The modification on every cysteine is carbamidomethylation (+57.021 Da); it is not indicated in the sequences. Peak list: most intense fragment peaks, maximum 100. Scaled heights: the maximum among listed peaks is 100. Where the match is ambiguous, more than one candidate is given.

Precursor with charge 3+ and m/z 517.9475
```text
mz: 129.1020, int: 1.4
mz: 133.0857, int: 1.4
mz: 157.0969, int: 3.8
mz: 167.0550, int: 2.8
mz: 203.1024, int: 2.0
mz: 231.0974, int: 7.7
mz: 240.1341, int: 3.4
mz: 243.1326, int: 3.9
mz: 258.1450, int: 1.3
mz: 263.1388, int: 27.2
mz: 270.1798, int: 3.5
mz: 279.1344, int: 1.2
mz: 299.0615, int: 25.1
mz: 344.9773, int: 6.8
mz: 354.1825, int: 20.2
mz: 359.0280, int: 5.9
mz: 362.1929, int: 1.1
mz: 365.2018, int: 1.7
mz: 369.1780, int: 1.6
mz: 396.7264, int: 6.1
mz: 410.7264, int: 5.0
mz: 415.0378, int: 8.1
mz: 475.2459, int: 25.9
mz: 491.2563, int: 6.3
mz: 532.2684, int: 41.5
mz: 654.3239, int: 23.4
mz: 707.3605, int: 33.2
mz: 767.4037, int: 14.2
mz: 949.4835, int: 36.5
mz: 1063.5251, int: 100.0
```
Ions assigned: y(2) +PF at 263.1388, b(3) +RAH at 365.2018, b(6) +LND at 707.3605, b(6)^2 at 354.1825, b(7)^2 +L at 410.7264, b(8) +E at 949.4835, b(8)^2 at 475.2459, b(9) +N at 1063.5251, b(9)^2 at 532.2684, internal-LE at 243.1326
Assignment: RAHLNDLENIIPF
Confidence: 99%
Also possible: none
Intensity explained: 70%
Backbone bonds with an ion: 6 of 12
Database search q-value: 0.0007
From protein: Microsomal glutathione S-transferase 1 (MGST1, P10620)
Protein positions: 74-86

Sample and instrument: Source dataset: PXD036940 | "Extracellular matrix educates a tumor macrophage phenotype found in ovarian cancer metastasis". The sample under study is from Homo sapiens. Conditions of this sample: clinical group: ovarian cancer metastasis; extract: ECM enrichment, urea solubilization, trypsin digest. Protein cleavage by trypsin. Instrument used: Q Exactive.